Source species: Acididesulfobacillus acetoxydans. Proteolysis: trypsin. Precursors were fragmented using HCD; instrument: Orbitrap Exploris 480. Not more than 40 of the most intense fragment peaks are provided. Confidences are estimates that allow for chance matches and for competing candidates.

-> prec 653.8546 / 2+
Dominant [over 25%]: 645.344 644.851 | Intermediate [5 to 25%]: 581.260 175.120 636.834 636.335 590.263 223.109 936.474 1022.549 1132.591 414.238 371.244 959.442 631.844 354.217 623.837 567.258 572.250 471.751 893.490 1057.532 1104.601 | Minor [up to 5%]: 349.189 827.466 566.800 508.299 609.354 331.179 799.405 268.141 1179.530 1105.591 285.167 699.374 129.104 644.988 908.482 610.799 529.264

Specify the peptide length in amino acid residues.
Its length is 11 residues.

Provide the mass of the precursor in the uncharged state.
The expression (m/z − 1.00728) × 2 evaluates to 1305.695 Da.

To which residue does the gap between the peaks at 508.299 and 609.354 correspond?
The difference is 101.055, which corresponds to threonine (T), residue mass 101.048.

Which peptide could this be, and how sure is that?
QREGNITHPVR
Match confidence: secure, 99%
Competing matches: none found

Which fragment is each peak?
precursor-NH3²⁺ 645.344 | precursor-H2O²⁺ 644.851 | y1 175.120 | b8 936.474 | y9 1022.549 | b10 1132.591 | y3 371.244 | y3-NH3 354.217 | b5-H2O 567.258 | y8 893.490 | a10 1104.601 | b10²⁺ 566.800 | y4 508.299 | y5 609.354 | b7 799.405 | b2-NH3 268.141 | b2 285.167